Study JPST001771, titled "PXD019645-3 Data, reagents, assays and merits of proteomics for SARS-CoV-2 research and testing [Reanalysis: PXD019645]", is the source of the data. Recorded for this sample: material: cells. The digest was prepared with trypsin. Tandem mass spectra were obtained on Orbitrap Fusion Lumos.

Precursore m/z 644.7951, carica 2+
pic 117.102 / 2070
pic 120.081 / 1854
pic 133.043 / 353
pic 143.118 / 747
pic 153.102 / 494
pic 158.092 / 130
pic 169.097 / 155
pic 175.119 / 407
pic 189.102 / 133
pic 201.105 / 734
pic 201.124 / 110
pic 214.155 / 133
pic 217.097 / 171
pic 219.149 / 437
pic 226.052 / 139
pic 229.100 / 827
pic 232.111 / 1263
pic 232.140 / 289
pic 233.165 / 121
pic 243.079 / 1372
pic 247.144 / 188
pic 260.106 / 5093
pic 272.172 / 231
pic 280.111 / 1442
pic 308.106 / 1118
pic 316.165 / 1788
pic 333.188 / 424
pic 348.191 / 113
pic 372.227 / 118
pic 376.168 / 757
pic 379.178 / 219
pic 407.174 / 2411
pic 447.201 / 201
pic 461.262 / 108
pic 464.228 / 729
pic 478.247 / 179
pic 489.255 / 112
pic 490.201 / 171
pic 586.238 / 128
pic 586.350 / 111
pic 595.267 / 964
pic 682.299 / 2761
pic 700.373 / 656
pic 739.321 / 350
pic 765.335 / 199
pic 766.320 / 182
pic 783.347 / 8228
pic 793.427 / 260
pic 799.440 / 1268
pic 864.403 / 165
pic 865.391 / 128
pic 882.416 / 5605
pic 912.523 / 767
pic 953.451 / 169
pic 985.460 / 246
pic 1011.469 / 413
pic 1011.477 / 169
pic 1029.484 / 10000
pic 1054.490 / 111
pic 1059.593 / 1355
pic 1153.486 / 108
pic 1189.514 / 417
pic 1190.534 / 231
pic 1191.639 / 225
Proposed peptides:
1. VC(cam)FVTSMMTGR [very high]
Mods: carbamidomethylation on C2
Formula: C53H89N15O16S3
Mass error: -1.3 ppm
Cleavages seen: 10 of 10
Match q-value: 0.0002
Order taken from the database: none
Peaks accounted for: 175.119 y1, 232.140 y2, 333.188 y3, 464.228 y4, 595.267 y5, 682.299 y6, 783.347 y7, 882.416 y8, 1029.484 y9, 1189.514 y10, 260.106 b2, 407.174 b3, 158.092 y1-NH3, 316.165 y3-NH3, 447.201 y4-NH3, 765.335 y7-H2O, 766.320 y7-NH3, 864.403 y8-H2O, 865.391 y8-NH3, 1011.477 y9-H2O, 232.111 a2, 379.178 a3, 201.124 int(VT), 219.149 int(FV-CO), 247.144 int(FV), 280.111 int(C(cam)F-CO), 308.106 int(C(cam)F), 348.191 int(FVT), 120.081 immonium F, 133.043 immonium C(cam)